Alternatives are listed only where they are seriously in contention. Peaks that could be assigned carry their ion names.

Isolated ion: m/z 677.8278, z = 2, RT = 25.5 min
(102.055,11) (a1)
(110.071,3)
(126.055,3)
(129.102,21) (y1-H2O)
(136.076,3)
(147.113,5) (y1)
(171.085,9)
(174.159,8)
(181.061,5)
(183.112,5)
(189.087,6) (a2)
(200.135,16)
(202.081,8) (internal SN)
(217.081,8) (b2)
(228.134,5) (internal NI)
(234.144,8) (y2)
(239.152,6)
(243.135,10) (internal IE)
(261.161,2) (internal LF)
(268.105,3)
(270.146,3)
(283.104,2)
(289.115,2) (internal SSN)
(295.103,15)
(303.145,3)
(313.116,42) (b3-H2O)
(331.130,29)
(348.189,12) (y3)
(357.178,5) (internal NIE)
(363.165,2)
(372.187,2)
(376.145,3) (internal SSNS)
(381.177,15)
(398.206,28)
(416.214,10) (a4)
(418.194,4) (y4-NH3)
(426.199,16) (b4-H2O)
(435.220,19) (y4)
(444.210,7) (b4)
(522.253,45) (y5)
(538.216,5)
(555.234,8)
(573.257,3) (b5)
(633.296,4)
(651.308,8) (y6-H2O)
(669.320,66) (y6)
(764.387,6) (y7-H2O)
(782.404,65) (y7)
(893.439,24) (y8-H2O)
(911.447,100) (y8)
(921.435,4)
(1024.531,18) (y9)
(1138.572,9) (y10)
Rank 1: ESNIELFSSNSK, high
Mods: none | Chemical formula: C57H91N15O23 | Monoisotopic mass: 1353.6412 Da | Share of listed intensity explained: 75% | Bond coverage: 10 of 11 | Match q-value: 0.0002 | Precursor neutral mass: 1353.641 Da | Residues the ladder does not order: E1-S2

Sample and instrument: Peptides were generated by digestion with trypsin.